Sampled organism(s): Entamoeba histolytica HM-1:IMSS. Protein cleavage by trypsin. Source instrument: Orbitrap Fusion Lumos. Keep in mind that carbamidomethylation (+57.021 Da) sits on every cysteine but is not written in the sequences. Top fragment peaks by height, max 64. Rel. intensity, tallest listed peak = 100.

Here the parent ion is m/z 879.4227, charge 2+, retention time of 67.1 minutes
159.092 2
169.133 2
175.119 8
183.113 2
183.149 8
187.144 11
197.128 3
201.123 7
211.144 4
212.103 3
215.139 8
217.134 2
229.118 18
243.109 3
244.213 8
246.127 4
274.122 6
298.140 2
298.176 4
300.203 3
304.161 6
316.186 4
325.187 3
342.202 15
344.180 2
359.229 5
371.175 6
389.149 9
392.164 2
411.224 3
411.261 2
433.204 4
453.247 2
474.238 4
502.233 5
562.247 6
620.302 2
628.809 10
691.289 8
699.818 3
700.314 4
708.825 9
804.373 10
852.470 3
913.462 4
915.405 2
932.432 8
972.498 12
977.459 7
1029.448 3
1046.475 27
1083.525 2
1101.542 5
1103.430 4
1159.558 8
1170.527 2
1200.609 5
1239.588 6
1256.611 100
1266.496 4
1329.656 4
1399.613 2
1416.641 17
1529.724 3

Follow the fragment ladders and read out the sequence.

At charge 2+, a precursor m/z of 879.4227 gives a neutral mass of 1756.831 Da.

y series, read from the C-terminus, starting from water plus a proton (19.018):
y1 175.119: +156.101 = R
y2 304.161: +129.042 = E
y3 433.204: +129.043 = E
y4 562.247: +129.043 = E
y5 691.289: +129.042 = E
y6 804.373: +113.084 = L/I
y7 932.432: +128.059 = Q
y8 1046.475: +114.043 = N
y9 1159.558: +113.083 = L/I
y10 1256.611: +97.053 = P
y11 1416.641: +160.030 = C(+57.02)
y12 1529.724: +113.083 = L/I
Subtracting the last y ion from MH+: 228.11 = maybe D + L/I, or E + V; order not shown

b series | from N-terminus | start H+ (1.007):
b2 229.118: +228.111 = maybe D + L/I, or E + V, or M + P; order not shown
b3 342.202: +113.084 = L/I
b4 502.233: +160.031 = C(+57.02)

Partial sequence: [gap 228.111]LCPLNQLEEEER. Each L may be isoleucine.

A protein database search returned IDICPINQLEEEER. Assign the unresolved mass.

- ID: calculated 228.111, observed 228.111
Peptide mass: 1756.830 Da (calculated).

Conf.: 99%
Assignments: 175.12 y1, 183.15 internal PI-CO, 201.12 a2, 211.14 internal PI, 229.12 b2, 243.11 internal NQ, 246.13 internal IC-CO, 274.12 internal IC, 304.16 y2, 325.19 internal PIN, 342.20 b3, 371.18 internal ICP, 389.15 internal DIC, 433.20 y3, 453.25 internal PINQ, 474.24 a4, 502.23 b4, 562.25 y4, 620.30 y10-NH3^2, 628.81 y10^2, 691.29 y5, 699.82 y11-H2O^2, 700.31 y11-NH3^2, 708.83 y11^2, 804.37 y6, 915.41 y7-NH3, 932.43 y7, 1029.45 y8-NH3, 1046.48 y8, 1159.56 y9, 1239.59 y10-NH3, 1256.61 y10, 1399.61 y11-NH3, 1416.64 y11, 1529.72 y12
Further peaks fit a co-eluting peptide: TITLEVEPNDSIDAIK [z=2] - 215.14 b2, 316.19 b3, 972.50 y9, 1101.54 y10, 1200.61 y11, 1329.66 y12